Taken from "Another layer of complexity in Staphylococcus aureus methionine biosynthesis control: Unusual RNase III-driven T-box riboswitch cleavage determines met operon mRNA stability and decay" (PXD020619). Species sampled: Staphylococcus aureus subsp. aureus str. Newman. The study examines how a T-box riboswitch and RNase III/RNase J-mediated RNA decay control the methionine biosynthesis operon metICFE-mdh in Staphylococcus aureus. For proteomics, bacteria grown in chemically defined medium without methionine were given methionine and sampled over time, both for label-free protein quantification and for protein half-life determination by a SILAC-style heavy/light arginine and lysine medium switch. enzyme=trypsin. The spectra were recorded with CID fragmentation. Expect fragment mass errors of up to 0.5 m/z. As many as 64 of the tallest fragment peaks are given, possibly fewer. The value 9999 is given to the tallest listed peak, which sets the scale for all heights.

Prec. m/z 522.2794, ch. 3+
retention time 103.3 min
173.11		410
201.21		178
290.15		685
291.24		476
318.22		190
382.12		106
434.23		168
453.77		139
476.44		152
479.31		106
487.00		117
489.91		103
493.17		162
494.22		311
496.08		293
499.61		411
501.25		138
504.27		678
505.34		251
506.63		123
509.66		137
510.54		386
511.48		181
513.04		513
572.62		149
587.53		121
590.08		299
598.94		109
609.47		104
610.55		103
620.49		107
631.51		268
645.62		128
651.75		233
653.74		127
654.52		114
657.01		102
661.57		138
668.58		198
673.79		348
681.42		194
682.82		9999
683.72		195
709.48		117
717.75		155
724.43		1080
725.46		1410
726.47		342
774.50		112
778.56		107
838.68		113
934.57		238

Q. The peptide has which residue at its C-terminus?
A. K (lysine).

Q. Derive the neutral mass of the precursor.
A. The neutral mass is 1563.816 Da, from (m/z − 1.00728) × 3.

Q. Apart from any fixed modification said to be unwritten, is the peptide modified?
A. Yes, this peptide carries a heavy SILAC label on K5 and a heavy SILAC label on K13.

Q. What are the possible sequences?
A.
  SIGYK[Label:13C(6)15N(2)]DDFLSYLK[Label:13C(6)15N(2)] [0.98]

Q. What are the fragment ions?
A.
631.51,y5
682.82,y11++
934.57,b8
496.08,y8-H2O++
173.11,a2